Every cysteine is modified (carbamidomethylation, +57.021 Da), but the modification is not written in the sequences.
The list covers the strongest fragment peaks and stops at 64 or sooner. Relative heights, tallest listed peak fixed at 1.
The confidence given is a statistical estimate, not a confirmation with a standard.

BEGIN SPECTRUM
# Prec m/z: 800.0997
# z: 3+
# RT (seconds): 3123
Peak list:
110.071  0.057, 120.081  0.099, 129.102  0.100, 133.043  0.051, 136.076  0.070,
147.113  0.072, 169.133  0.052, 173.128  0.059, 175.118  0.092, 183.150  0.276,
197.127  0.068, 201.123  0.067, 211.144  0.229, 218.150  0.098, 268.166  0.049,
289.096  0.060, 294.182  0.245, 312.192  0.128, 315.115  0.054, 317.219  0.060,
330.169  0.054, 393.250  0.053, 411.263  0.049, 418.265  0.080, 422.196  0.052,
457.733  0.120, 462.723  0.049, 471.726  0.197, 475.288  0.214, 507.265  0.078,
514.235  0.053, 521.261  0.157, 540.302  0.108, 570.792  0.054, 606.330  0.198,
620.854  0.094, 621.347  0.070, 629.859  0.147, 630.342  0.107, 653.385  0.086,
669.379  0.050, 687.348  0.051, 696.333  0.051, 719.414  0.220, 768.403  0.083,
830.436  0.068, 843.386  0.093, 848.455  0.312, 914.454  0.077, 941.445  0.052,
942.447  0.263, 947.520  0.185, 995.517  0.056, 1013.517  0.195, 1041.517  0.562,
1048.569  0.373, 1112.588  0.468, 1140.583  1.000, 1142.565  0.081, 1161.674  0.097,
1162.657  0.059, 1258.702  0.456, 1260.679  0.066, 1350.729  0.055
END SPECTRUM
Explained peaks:
129.102	y1-H2O+
133.043	imm C(cam)
147.113	y1+
169.133	internal VP-CO
183.150	internal PL-CO
197.127	internal VP
201.123	y2-NH3+
211.144	internal PL
218.150	y2+
289.096	internal CQ
294.182	internal PLT-H2O
312.192	internal PLT
315.115	b3-H2O+
317.219	y3+
411.263	internal VPLT
418.265	y4+
422.196	b7++
462.723	b8-H2O++
471.726	b8++
475.288	y5+
521.261	b9++
540.302	internal PLTVE
570.792	b10++
606.330	y6+
620.854	y12-H2O++
621.347	y12-NH3++
629.859	y12++
653.385	internal PLTVEL
696.333	b6-H2O+
719.414	y7+
830.436	y8-H2O+
843.386	b7+
848.455	y8+
914.454	a8+
942.447	b8+
947.520	y9+
1013.517	a9+
1041.517	b9+
1048.569	y10+
1112.588	a10+
1140.583	b10+
1258.702	y12+
1350.729	b12+
Sequences that fit:
1) ATCQPREVVVPLTVELMGTVAK - 0.99
PTMs: only the fixed ones
Calculated monoisotopic mass: 2397.2760 Da
Error: +0.5 ppm
Cleavages seen: 14 of 21
Measured neutral mass: 2397.277 Da
Order not shown by the fragments: A1-E7, P11-L12

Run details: Sample details: run type: standard. The fragmentation method was HCD. The peptides are synthetic standards.